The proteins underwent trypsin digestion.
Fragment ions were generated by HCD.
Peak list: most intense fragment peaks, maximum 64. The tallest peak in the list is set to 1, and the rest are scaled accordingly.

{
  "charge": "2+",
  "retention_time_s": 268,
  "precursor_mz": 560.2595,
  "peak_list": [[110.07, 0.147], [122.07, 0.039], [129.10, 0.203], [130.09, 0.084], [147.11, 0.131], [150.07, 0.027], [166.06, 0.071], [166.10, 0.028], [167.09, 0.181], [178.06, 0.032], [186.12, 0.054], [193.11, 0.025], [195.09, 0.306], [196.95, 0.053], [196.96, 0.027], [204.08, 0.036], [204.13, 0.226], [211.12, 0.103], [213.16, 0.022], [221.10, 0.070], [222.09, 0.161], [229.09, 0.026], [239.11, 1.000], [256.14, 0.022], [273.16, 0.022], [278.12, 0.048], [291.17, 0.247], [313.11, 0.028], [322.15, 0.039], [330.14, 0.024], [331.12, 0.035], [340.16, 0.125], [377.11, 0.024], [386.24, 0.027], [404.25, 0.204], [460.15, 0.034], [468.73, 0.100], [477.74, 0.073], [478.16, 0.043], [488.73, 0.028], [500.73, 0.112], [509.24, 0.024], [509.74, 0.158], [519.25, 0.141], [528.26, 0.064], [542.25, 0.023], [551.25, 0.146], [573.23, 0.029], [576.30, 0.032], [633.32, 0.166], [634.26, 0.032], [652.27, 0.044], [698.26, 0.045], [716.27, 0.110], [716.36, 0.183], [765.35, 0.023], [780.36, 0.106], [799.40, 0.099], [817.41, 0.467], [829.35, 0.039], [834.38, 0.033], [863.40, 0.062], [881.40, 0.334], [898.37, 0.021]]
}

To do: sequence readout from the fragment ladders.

From precursor m/z 560.2595 and charge 2+, the neutral mass comes to 1118.504 Da.

Reading from the C-terminal end, the y series starts at water plus a proton (19.018):
y1 147.11: +128.09 = K
y2 204.13: +57.02 = G
y3 291.17: +87.04 = S
y4 404.25: +113.08 = L/I
y6 576.30: +172.05 = maybe D + G; order not shown
y7 633.32: +57.02 = G
y8 780.36: +147.04 = M(+15.99)
y9 881.40: +101.04 = T
Subtract the last y ion from the whole peptide (MH+): 238.11 = maybe H + T; order not shown

b-ion series, N-terminus onward, starting at 1.007 (a proton):
b2 239.11: +238.10 = maybe H + T; order not shown
b3 340.16: +101.05 = T
b? 716.27: +376.11 = residues not identified by this step
b? 829.35: +113.08 = L/I
From the last b ion to the whole peptide (MH+ - H2O): 272.15 = residues not identified by this step

These singly charged ions give only part of the sequence: (238.10 Da)TM(+15.99)G(172.05 Da)LSGK. L stands for leucine or isoleucine, which have the same mass.

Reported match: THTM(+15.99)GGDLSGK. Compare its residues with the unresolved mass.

TH weighs 238.107, for the gap of 238.10.
GD weighs 172.048, for the gap of 172.05.
Its calculated mass is 1118.503 Da, and the precursor gives 1118.504.

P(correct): 99%
Peak identities: 239.11 b2 | 817.41 y9-CH4SO | 881.40 y9 | 291.17 y3 | 204.13 y2 | 404.25 y4 | 129.10 y1-H2O | 716.36 y8-CH4SO | 633.32 y7 | 509.74 y10++ | 110.07 immonium H | 551.25 precursor-H2O++ | 147.11 y1 | 340.16 b3 | 500.73 y10-H2O++ | 716.27 b7 | 780.36 y8 | 211.12 a2 | 130.09 y1-NH3 | 477.74 y10-CH4SO++ | 221.10 b2-H2O | 528.26 precursor-CH4SO++ | 863.40 y9-H2O | 186.12 y2-H2O | 698.26 b7-H2O | 652.27 b7-CH4SO | 322.15 b3-H2O | 829.35 b8 | 576.30 y6 | 386.24 y4-H2O | 377.11 int M(+15.99)GGD | 765.35 b8-CH4SO | 273.16 y3-H2O | 898.37 b9-H2O